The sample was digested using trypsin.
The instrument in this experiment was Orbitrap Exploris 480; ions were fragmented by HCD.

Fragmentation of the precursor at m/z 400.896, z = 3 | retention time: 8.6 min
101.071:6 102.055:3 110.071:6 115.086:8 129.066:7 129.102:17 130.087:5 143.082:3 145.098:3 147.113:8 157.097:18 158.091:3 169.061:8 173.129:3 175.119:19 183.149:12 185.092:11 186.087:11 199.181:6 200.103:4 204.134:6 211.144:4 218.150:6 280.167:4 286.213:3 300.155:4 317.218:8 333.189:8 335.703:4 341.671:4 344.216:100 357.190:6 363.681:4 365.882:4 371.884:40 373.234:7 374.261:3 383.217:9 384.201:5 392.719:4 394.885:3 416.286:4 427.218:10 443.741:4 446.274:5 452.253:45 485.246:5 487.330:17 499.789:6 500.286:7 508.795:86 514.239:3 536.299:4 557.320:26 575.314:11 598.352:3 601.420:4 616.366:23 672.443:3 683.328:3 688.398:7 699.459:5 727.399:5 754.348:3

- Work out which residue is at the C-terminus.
  R, that is, arginine.

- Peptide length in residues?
  The peptide has 10 residues.

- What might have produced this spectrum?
  - SPLTDKRVER (confidence 0.99)

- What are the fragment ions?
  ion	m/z
imm. E	102.06
a2	157.10
y1-NH3	158.09
y1	175.12
int(PL-CO)	183.15
b2	185.09
int(PL)	211.14
y4++	280.17
y5-NH3++	335.70
y5++	344.22
y9+++	371.88
int(PLTD)	427.22
y7-NH3++	443.74
y7++	452.25
y8-H2O++	499.79
y8-NH3++	500.29
y8++	508.80
y9++	557.32